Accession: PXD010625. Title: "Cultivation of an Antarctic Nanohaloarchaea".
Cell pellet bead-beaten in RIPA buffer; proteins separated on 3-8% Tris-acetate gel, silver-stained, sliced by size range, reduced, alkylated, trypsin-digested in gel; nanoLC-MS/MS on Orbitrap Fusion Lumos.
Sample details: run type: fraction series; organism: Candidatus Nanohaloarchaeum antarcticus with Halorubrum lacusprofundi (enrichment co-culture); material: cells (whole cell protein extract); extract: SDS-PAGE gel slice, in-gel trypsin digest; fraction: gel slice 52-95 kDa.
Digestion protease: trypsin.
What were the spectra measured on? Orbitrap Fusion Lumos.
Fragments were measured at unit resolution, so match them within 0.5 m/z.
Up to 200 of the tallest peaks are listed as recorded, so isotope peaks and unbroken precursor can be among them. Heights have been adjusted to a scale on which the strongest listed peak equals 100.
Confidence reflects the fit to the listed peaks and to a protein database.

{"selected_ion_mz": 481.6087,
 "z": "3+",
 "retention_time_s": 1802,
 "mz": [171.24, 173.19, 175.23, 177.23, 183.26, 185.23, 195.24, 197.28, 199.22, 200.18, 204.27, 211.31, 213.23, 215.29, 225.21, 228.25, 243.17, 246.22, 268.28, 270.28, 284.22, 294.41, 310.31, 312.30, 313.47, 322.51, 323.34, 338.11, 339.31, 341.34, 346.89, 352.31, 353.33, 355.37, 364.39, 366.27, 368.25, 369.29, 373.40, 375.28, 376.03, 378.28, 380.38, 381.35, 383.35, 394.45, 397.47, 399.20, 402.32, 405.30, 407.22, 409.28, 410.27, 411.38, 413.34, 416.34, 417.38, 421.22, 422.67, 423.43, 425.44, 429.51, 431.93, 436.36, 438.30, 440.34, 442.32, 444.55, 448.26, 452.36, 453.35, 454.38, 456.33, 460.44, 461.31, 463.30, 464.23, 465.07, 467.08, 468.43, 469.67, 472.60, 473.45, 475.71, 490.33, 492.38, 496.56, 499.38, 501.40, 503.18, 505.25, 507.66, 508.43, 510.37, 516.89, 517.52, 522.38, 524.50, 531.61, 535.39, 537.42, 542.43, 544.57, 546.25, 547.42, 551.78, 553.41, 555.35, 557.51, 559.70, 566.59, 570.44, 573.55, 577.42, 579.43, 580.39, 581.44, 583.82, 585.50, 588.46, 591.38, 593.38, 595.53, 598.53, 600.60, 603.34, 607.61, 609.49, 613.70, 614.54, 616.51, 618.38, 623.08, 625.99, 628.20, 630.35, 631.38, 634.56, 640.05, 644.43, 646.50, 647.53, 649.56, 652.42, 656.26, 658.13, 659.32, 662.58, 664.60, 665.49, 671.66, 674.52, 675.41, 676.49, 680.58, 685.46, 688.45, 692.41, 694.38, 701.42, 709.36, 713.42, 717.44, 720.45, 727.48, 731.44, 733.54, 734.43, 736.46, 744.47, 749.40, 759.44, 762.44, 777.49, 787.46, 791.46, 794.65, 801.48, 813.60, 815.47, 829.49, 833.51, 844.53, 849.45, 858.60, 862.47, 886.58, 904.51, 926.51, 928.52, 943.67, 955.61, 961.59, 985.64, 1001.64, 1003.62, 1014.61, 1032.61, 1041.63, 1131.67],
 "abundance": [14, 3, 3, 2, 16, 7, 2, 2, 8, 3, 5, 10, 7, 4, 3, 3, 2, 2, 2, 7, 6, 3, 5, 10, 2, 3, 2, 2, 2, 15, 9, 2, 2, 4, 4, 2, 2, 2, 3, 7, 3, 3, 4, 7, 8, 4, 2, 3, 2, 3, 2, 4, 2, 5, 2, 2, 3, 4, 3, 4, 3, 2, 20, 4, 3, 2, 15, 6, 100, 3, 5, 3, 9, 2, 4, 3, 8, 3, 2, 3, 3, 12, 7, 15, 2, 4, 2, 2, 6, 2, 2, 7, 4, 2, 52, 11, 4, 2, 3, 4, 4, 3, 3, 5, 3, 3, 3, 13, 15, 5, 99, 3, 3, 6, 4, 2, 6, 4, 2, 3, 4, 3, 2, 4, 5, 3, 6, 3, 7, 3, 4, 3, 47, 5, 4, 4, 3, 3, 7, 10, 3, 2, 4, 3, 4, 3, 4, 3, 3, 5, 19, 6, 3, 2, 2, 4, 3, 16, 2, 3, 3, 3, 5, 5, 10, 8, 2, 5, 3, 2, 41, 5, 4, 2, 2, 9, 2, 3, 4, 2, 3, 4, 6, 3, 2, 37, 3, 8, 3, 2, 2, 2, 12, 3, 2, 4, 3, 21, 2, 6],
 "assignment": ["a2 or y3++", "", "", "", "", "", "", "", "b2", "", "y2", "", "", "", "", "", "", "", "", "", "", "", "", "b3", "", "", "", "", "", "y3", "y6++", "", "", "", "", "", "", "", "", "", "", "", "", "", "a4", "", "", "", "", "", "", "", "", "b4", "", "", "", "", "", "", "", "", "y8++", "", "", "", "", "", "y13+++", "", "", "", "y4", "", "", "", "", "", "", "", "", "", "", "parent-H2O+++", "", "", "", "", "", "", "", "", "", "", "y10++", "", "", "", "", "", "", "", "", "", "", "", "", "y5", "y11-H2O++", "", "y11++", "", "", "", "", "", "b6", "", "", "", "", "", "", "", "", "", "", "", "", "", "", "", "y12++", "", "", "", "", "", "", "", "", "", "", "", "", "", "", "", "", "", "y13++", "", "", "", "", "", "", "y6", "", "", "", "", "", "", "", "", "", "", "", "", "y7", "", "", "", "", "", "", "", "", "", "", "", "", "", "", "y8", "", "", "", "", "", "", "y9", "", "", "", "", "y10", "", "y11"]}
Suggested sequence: TPIVAVLGHVDHGK [99%]
PTMs: none
Molecular formula: C65H107N19O18
Monoisotopic mass: 1441.8041 Da
Precursor mass error: +0.1 ppm
Intensity explained: 47%
Bond coverage: 12 of 13
Order not fixed by the main ion series: G13-K14